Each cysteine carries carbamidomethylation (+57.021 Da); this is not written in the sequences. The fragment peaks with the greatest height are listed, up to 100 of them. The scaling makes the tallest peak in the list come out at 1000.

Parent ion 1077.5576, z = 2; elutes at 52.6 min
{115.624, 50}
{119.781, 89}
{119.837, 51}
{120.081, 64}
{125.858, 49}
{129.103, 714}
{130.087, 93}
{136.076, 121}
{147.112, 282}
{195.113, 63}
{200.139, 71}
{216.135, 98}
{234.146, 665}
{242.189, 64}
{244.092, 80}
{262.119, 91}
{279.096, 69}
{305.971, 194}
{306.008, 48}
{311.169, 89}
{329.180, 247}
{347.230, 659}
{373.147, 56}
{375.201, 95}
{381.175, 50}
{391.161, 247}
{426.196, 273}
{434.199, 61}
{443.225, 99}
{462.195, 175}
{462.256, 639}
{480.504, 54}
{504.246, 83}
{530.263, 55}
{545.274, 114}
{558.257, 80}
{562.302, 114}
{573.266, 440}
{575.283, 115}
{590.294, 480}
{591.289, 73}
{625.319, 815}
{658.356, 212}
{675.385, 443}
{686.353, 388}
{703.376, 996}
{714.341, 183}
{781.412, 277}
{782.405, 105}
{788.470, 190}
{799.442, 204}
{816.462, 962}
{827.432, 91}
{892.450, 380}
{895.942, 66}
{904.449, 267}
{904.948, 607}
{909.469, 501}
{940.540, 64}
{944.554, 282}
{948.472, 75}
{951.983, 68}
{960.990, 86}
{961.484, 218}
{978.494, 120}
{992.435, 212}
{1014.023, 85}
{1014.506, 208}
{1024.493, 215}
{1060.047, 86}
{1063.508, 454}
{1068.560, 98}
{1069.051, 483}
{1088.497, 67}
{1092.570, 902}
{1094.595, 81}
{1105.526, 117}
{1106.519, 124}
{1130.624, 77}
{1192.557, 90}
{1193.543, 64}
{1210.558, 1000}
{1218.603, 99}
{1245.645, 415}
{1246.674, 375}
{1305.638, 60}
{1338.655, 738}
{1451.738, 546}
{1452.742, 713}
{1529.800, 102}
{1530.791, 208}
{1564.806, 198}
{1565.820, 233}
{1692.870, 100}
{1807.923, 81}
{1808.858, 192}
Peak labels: y(1) at 147.11, y(2) at 234.15, y(3) at 347.23, y(4) at 462.26, y(5) at 625.32, y(7) at 781.41, y(8) at 909.47, y(9) at 1024.49, y(11) at 1210.56, y(12) at 1338.66, y(13) at 1451.74, y(14) at 1564.81, b(2) at 200.14, b(3) at 329.18, b(4) at 443.23, b(5) at 590.29, b(6) at 703.38, b(7) at 816.46, b(8) at 944.55, b(10) at 1130.62, b(11) at 1245.65, b(14) at 1529.80, b(15) at 1692.87, b(16)^2+ at 904.45, b(17)^2+ at 960.99, y(1)-H2O at 129.10, y(1)-NH3 at 130.09, y(2)-H2O at 216.14, y(8)-NH3 at 892.45, y(9)-NH3^2+ at 504.25, y(11)-H2O at 1192.56, y(11)-NH3 at 1193.54, y(16)-H2O at 1807.92, y(16)-NH3^2+ at 904.95, b(3)-H2O at 311.17, b(4)-NH3 at 426.20, b(5)-NH3 at 573.27, b(6)-NH3 at 686.35, b(7)-NH3 at 799.44, b(16)-NH3^2+ at 895.94, b(17)-H2O^2+ at 951.98, a(5) at 562.30, a(6) at 675.39, a(7) at 788.47, precursor-H2O^2+ at 1068.56, precursor-NH3^2+ at 1069.05, internal EN at 244.09, internal NF at 262.12, internal YD at 279.10, internal NFI at 375.20, internal ENF at 391.16, internal AENF at 462.20, imm. F at 120.08, imm. Y at 136.08, y(13) iso1 at 1452.74, y(14) iso1 at 1565.82
Sequences that fit:
#1 KAENFIIKGEDQGVYDLSK (confidence 99%)
Chemical formula: C96H152N24O32
Calculated mass: 2153.1004 Da
Mass error: +0.1 ppm
Explained intensity: 76%
Bonds covered: 15 of 18
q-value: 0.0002
Protein match: Spore coat protein (sipL, Q181G7)
Species: Clostridioides difficile
Residues the ladder does not order: K1-A2, G9-E10, G13-V14

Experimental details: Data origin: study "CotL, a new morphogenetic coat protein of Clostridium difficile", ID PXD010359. The sample comes from Clostridioides difficile 630. Sample conditions: strain: 630; material: spores; extract: total spore proteins, urea 8 M. enzyme=trypsin. How were the spectra acquired? On Q Exactive HF, using HCD.